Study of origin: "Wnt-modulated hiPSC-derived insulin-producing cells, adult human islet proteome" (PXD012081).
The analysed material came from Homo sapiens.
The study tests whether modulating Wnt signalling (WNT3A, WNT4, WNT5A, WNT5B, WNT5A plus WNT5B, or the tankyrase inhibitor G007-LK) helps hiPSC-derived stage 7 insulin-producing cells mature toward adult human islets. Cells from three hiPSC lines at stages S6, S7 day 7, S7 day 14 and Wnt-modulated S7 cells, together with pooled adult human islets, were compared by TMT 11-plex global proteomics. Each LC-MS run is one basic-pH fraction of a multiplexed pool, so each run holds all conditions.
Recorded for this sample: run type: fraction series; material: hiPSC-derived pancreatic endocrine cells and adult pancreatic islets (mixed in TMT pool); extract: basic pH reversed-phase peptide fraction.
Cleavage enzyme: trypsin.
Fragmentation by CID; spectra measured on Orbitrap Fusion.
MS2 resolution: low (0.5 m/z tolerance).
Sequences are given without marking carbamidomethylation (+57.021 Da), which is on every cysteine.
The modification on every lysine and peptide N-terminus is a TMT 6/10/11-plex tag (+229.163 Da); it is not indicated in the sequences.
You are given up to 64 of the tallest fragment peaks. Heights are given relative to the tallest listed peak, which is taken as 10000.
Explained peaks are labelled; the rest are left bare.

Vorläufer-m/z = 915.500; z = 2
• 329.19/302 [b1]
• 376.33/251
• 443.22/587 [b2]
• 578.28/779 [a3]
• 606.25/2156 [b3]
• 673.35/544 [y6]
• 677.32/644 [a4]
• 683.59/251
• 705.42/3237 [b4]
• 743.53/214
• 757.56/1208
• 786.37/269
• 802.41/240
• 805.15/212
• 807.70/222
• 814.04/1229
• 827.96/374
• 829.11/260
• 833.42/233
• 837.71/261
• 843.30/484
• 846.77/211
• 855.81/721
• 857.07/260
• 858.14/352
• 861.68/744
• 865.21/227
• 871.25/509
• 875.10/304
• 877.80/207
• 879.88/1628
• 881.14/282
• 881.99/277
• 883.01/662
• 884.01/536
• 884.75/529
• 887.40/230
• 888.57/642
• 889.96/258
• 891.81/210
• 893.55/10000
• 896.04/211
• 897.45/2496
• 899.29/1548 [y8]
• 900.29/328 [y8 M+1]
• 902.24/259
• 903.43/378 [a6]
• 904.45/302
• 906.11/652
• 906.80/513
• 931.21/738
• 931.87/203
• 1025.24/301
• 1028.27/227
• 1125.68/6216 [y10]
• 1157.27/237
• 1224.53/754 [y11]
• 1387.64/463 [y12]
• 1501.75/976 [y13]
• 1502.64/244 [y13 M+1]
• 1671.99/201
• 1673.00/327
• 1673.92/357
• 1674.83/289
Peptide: VNYVPEPENSALLR 0.99
Modified residues: only the fixed ones
Molecular formula: C79[13C]4H133N20[15N]O25
Theoretical neutral mass: 1828.9886 Da
Backbone bonds with an ion: 6 of 13
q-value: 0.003
Source protein: 26S proteasome non-ATPase regulatory subunit 2 (PSMD2, Q13200)
Position in protein: 237-250
Peptide ends: one end was not made by the enzyme